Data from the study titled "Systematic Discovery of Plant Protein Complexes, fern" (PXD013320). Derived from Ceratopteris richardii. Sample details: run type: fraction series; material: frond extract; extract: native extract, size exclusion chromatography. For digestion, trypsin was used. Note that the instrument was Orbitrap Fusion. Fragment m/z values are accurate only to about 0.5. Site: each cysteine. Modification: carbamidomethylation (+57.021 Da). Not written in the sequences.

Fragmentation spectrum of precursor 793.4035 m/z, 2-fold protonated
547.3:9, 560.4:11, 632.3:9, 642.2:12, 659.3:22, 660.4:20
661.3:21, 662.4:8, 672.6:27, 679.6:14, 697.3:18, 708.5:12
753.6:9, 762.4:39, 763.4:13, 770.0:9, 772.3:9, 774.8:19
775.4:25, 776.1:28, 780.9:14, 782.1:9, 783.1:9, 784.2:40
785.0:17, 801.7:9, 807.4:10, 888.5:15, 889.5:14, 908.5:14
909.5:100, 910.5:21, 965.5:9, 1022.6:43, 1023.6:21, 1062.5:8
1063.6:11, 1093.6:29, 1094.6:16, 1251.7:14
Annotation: b6-NH3 or y11²⁺ (547.3) | y6 (560.4) | b7-H2O (659.3) | y7 (661.3) | y7 iso1 (662.4) | y8 (762.4) | y8 iso1 (763.4) | precursor-H2O²⁺ (784.2) | b8-NH3 (807.4) | b9-NH3 (908.5) | y9 (909.5) | y9 iso1 (910.5) | y10 (1022.6) | y10 iso1 (1023.6) | y11 (1093.6) | y11 iso1 (1094.6) | y13 (1251.7)
Best hit: YGNGTAIFTTSGVAAR
Confidence: good, 90%
Chemical formula: C69H108N20O23; Explained intensity: 57%; Bond coverage: 7 of 15; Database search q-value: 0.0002; From protein: methylmalonate-semialdehyde dehydrogenase (CoA acylating) (KP509_19G023700, A0A8T2SKJ3); Protein positions: 464-479; Organism: Ceratopteris richardii; Neutral mass: 1584.792 Da; Residues the ladder does not order: Y1-N3, G4-T5, S11-R16